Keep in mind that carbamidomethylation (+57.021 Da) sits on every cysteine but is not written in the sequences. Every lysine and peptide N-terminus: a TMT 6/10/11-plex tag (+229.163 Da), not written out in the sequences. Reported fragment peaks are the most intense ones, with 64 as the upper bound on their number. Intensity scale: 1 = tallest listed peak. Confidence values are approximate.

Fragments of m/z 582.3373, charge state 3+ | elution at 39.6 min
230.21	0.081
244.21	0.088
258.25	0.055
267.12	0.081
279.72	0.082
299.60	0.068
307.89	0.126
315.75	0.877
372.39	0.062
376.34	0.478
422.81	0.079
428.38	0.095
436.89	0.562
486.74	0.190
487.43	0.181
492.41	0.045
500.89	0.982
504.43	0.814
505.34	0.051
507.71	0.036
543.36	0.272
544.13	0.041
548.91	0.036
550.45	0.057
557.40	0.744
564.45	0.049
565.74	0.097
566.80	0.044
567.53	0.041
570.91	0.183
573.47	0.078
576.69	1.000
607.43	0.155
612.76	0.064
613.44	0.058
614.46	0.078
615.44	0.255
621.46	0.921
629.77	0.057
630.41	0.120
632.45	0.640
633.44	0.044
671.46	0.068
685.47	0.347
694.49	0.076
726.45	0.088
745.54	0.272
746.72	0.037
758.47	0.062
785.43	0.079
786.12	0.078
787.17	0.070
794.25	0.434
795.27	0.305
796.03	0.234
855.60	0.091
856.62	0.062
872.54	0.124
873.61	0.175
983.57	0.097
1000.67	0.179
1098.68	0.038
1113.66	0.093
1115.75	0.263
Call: REDLEQLQQK 0.99
Modified residues: only the fixed ones
Theoretical neutral mass: 1743.9885 Da
Mass error: +0.9 ppm
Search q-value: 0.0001
Precursor neutral mass: 1743.990 Da
Residues the ladder does not order: R1-E2
Peak labels: 258.25 -> b2++, 315.75 -> b3++, 372.39 -> b4++, 376.34 -> y1+, 436.89 -> b5++, 487.43 -> a2+, 500.89 -> b6++, 504.43 -> y2+, 505.34 -> y2+ isotope, 557.40 -> b7++, 576.69 -> p-H2O+++, 614.46 -> y3-H2O+, 615.44 -> y3-NH3+, 621.46 -> b8++, 630.41 -> b3+, 632.45 -> y3+, 633.44 -> y3+ isotope, 671.46 -> y9-H2O++, 685.47 -> b9++, 726.45 -> b4-NH3+, 745.54 -> y4+, 746.72 -> y4+ isotope, 872.54 -> b5+, 873.61 -> y5+, 983.57 -> b6-NH3+, 1000.67 -> b6+, 1098.68 -> y7-NH3+, 1113.66 -> b7+, 1115.75 -> y7+

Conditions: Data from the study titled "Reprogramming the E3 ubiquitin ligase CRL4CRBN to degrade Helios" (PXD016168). Origin (species): Homo sapiens. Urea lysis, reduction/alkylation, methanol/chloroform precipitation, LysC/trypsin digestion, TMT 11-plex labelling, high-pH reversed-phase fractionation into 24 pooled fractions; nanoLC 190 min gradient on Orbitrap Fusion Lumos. The protein sample was treated with trypsin for digestion. Run on Orbitrap Fusion Lumos, fragmented with CID. Fragments were measured at unit resolution, so match them within 0.5 m/z.